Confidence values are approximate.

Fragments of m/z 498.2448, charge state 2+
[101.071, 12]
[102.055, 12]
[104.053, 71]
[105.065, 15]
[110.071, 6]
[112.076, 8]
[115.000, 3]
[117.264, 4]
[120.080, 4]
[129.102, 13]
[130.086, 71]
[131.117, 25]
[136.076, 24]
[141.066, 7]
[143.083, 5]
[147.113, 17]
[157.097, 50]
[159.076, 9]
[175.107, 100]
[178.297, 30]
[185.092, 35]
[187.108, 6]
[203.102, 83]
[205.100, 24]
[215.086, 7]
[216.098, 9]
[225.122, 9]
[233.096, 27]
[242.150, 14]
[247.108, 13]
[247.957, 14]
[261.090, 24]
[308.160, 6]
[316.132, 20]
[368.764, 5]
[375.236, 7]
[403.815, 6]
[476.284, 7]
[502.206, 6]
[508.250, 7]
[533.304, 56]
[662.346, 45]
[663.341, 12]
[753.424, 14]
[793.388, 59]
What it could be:
* TTMEGTSLR | 99%
Modifications: none; Calculated mass: 994.4753 Da; Bond coverage: 5 of 8; Neutral mass: 994.475 Da; Residues the ladder does not order: S7-R9
Fragment ions:
[101.071, 12] [?]
[102.055, 12] [Imm-E]
[104.053, 71] [Imm-M]
[105.065, 15] [?]
[110.071, 6] [?]
[112.076, 8] [?]
[115.000, 3] [?]
[117.264, 4] [?]
[120.080, 4] [?]
[129.102, 13] [?]
[130.086, 71] [?]
[131.117, 25] [?]
[136.076, 24] [?]
[141.066, 7] [int GT-H2O]
[143.083, 5] [?]
[147.113, 17] [?]
[157.097, 50] [?]
[159.076, 9] [int GT]
[175.107, 100] [a(2)]
[178.297, 30] [?]
[185.092, 35] [b(2)-H2O]
[187.108, 6] [?]
[203.102, 83] [b(2)]
[205.100, 24] [int TM-CO]
[215.086, 7] [int TM-H2O]
[216.098, 9] [?]
[225.122, 9] [?]
[233.096, 27] [int TM]
[242.150, 14] [?]
[247.108, 13] [?]
[247.957, 14] [?]
[261.090, 24] [int ME]
[308.160, 6] [?]
[316.132, 20] [b(3)-H2O]
[368.764, 5] [?]
[375.236, 7] [y(3)]
[403.815, 6] [?]
[476.284, 7] [y(4)]
[502.206, 6] [?]
[508.250, 7] [?]
[533.304, 56] [y(5)]
[662.346, 45] [y(6)]
[663.341, 12] [?]
[753.424, 14] [?]
[793.388, 59] [y(7)]

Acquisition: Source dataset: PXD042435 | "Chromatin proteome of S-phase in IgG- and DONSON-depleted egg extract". Species of origin: Xenopus laevis. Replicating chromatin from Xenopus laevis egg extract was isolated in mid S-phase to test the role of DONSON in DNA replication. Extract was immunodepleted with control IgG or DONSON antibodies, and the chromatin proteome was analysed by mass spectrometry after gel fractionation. The sample: material: egg extract replicating chromatin; fraction: band 06. Protease: trypsin. The mass spectrometer was Orbitrap Fusion Lumos.